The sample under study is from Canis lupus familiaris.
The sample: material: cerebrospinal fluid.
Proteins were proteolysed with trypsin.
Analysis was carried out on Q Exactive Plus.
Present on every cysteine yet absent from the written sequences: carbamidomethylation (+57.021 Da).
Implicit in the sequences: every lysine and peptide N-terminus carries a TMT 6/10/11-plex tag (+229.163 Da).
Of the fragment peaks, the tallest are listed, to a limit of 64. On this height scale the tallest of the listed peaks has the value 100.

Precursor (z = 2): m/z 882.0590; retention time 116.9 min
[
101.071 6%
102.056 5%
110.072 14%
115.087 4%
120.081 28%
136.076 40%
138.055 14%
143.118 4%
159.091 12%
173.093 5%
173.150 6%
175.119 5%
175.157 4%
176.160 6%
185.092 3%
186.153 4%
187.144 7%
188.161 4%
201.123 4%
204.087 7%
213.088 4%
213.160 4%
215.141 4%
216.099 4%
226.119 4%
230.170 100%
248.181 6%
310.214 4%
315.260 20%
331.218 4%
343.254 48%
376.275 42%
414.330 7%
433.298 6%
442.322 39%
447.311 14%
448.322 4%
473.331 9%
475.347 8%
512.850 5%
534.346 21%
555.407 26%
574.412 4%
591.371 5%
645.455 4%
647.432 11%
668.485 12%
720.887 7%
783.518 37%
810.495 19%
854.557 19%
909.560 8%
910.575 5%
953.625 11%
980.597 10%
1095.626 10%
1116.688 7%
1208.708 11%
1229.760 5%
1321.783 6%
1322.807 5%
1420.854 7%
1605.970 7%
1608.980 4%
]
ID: LVLLN(+0.98)AVYLSAK
ID confidence: 99%
Explained intensity: 69% | Backbone bonds with an ion: 11 of 11 | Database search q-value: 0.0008
Ion assignments: 230.170 (intact tag); 343.254 (b1); 376.275 (y1); 136.076 (immonium Y); 442.322 (b2); 783.518 (b5); 555.407 (b3); 534.346 (y3); 315.260 (a1); 854.557 (b6); 810.495 (y5); 447.311 (y2); 668.485 (b4); 953.625 (b7); 647.432 (y4); 1208.708 (y9); 980.597 (y7); 1095.626 (y8); 909.560 (y6); 1116.688 (b8); 414.330 (a2); 1420.854 (y11); 1321.783 (y10); 1229.760 (b9); 213.160 (internal VL); 201.123 (internal LS)